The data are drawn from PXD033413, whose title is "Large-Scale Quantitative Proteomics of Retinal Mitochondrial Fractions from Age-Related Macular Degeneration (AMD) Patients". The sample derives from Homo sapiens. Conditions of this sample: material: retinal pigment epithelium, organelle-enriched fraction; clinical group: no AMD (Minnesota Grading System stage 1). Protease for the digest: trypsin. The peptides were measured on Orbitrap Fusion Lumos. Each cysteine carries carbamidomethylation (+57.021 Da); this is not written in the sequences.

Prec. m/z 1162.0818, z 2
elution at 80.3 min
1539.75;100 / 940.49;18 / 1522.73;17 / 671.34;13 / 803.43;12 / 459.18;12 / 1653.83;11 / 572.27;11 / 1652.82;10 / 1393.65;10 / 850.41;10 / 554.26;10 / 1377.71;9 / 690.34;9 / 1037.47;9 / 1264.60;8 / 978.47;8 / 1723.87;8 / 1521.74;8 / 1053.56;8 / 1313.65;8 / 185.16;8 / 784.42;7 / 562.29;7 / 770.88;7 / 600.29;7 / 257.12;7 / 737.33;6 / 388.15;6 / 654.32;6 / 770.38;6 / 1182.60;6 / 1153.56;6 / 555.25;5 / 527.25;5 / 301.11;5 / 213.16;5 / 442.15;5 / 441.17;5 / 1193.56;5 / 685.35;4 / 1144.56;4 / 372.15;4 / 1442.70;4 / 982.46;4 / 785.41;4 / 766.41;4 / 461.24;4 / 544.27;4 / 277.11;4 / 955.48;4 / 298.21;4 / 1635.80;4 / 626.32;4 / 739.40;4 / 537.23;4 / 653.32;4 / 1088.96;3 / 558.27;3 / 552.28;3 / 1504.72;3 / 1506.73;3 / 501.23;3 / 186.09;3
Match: LVSDGQALPEMEIHLQTNAEK (prob. 99%)
Modified residues: none | Explained intensity: 66% | Bond coverage: 13 of 20 | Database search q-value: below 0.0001 | Neutral mass: 2322.149 Da
Annotation:
a2: 185.16
GQ internal: 186.09
b2: 213.16
GQA internal: 257.12
DGQ internal: 301.11
DGQA internal: 372.15
SDGQ internal: 388.15
y4: 461.24
y5-H2O: 544.27
y5: 562.29
b7-H2O: 653.32
b7-NH3: 654.32
b7: 671.34
y6: 690.34
PEMEIH internal: 737.33
b8-H2O: 766.41
y13++: 770.38
y13++ M+1: 770.88
b8: 784.42
y7-H2O: 785.41
y7: 803.43
y8: 940.49
y9: 1053.56
parent-NH3++: 1153.56
y10: 1182.60
y11: 1313.65
y12: 1442.70
y13-H2O: 1521.74
y13-NH3: 1522.73
y13: 1539.75
y14-NH3: 1635.80
y14: 1652.82
y14 M+1: 1653.83
y15: 1723.87